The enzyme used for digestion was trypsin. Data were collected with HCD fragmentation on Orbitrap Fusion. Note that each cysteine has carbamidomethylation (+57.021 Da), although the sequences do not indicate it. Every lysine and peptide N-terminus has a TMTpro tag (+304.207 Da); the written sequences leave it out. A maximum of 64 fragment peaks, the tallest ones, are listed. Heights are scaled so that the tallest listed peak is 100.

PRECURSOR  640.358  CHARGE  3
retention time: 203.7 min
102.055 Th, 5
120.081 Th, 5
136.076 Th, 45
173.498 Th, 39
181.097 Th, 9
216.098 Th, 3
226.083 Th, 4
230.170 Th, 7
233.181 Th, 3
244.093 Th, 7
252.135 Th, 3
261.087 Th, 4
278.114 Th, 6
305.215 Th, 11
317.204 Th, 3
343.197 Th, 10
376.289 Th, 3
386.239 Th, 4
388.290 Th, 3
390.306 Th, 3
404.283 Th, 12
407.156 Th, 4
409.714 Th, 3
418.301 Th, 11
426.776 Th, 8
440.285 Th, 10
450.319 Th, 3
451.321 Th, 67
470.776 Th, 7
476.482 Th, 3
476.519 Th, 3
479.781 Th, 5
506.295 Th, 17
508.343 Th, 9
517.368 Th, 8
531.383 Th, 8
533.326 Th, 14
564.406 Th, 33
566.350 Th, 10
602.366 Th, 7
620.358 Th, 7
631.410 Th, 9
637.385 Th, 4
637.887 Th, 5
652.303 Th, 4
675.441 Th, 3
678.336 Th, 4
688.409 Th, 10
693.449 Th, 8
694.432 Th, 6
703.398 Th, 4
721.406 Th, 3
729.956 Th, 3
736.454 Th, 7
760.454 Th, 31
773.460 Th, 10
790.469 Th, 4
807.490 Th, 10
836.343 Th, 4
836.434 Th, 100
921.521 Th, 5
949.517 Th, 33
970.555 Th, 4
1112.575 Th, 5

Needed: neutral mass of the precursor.
1918.052 Da [(m/z − 1.00728) × 3].

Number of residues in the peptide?
The peptide is 11 residues long.

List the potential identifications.
* LDSTDIYNELK	0.99

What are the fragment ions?
102.055 (imm. E); 136.076 (imm. Y); 216.098 (internal NE-CO); 226.083 (internal NE-H2O); 244.093 (internal NE); 278.114 (internal YN); 305.215 (intact tag); 390.306 (a1+); 407.156 (internal YNE); 418.301 (b1+); 451.321 (y1+); 533.326 (b2+); 564.406 (y2+); 620.358 (b3+); 675.441 (y3-H2O+); 693.449 (y3+); 703.398 (b4-H2O+); 721.406 (b4+); 790.469 (y4-NH3+); 807.490 (y4+); 836.434 (b5+); 921.521 (a6+); 949.517 (b6+); 970.555 (y5+); 1112.575 (b7+)

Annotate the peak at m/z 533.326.
That peak, m/z 533.326, is b2+: the first 2 residues (LD), charge 1+.

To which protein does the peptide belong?
Tripeptidyl-peptidase 2 (Tpp2, Q64514), residues 1049 to 1059.

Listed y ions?
y1, y2, y3, y4 and y5.